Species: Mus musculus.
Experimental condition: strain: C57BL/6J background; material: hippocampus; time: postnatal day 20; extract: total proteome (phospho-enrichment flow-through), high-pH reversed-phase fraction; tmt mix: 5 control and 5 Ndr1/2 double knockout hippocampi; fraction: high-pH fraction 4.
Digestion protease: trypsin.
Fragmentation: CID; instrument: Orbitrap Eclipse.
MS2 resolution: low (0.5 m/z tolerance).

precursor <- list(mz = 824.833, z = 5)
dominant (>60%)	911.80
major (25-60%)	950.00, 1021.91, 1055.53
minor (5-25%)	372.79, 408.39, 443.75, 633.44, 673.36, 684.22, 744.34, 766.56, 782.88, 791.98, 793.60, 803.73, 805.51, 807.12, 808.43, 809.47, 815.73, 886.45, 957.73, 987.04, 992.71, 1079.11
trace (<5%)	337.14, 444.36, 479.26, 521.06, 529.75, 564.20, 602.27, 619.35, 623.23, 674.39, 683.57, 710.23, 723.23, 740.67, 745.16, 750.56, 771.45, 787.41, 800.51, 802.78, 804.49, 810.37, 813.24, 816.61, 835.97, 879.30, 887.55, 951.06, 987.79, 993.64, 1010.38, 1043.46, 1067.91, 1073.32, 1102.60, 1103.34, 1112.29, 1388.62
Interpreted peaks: 793.60 -> y19+++, 911.80 -> y22+++, 950.00 -> y23+++, 992.71 -> y24+++, 1021.91 -> y25+++, 1079.11 -> y27+++, 602.27 -> b4+, 673.36 -> b5+, 744.34 -> b6+, 372.79 -> b6++, 408.39 -> b7++, 886.45 -> b8+, 443.75 -> b8++, 957.73 -> b9+, 1388.62 -> b13+, 1055.53 -> y26+++ or y17-H2O++, 674.39 -> b5+ iso1, 745.16 -> b6+ iso1, 887.55 -> b8+ iso1
ID: [TMT6plex]-VTTAAAAAATSQDPEQHLTELREPASGTNQRQPSK[TMT6plex]
Certainty: high
Not ruled out: nothing close
Modifications: a TMT 6/10/11-plex tag on the N-terminus and a TMT 6/10/11-plex tag on K35
Molecular formula: C167[13C]8H289N51[15N]2O61
Calculated monoisotopic mass: 4119.1351 Da
Backbone bonds with an ion: 11 of 34
From protein: COP9 signalosome complex subunit 7a (Cops7a, Q9CZ04)
Taxon: Mus musculus
Stretches of unproven order: V1-A4, P14-Q16, H17-K35